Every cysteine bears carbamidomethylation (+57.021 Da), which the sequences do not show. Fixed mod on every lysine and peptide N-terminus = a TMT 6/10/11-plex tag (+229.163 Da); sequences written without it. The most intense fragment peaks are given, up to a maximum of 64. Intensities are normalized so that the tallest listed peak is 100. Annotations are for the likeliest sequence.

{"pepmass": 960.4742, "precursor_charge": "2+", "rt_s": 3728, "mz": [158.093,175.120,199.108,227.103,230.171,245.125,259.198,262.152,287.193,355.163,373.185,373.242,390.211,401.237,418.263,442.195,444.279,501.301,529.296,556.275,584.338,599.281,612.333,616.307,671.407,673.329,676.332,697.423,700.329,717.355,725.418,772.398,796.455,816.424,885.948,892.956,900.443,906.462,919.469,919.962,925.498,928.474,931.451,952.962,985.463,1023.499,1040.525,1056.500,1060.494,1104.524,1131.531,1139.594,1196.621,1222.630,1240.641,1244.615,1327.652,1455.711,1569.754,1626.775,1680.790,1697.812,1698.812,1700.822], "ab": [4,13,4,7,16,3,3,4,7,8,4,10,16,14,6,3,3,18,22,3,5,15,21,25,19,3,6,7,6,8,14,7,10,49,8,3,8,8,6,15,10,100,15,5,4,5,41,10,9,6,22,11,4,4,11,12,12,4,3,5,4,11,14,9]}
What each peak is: 175.120 is y1, 262.152 is y2, 390.211 is y3, 616.307 is y5, 717.355 is y6, 816.424 is y7, 931.451 is y8, 1060.494 is y9, 1131.531 is y10, 1244.615 is y11, 287.193 is b1, 401.237 is b2, 529.296 is b3, 676.332 is b4, 1104.524 is b8, 158.093 is y1-NH3, 245.125 is y2-NH3, 373.185 is y3-NH3, 599.281 is y5-NH3, 700.329 is y6-NH3, 1327.652 is y12-CH4SO, 1455.711 is y13-CH4SO, 1569.754 is y14-CH4SO, 612.333 is b4-CH4SO, 725.418 is b5-CH4SO, 796.455 is b6-CH4SO, 925.498 is b7-CH4SO, 1040.525 is b8-CH4SO, 1139.594 is b9-CH4SO, 1240.641 is b10-CH4SO, 259.198 is a1, 373.242 is a2, 501.301 is a3, 928.474 is p-CH4SO++, 199.108 is internal-TP, 227.103 is internal-PE, 355.163 is internal-PEQ, 442.195 is internal-PEQS, 230.171 is intact tag
Match: GNQM(ox)IAEDVTPEQSR [very high]
Formula: C75[13C]4H131N22[15N]O30S
Theoretical neutral mass: 1918.9257 Da
Cleavages seen: 13 of 14
Source protein: Mycofactocin maturase MftC (Dhaf_3352, B8G2M0)
Protein's organism: Desulfitobacterium hafniense
Observed mass: 1918.934 Da
Stretches of unproven order: P11-E12

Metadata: Sample from Desulfitobacterium hafniense DCB-2. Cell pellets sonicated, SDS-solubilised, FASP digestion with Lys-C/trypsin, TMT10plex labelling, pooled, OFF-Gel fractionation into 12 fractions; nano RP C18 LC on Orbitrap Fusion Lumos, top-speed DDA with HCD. Experimental condition: strain: DCB-2; material: cells; extract: OFF-Gel peptide fraction; fraction: 01. Enzymatic digestion was performed using trypsin. The fragmentation method was HCD, and the measurements were made on Orbitrap Fusion Lumos.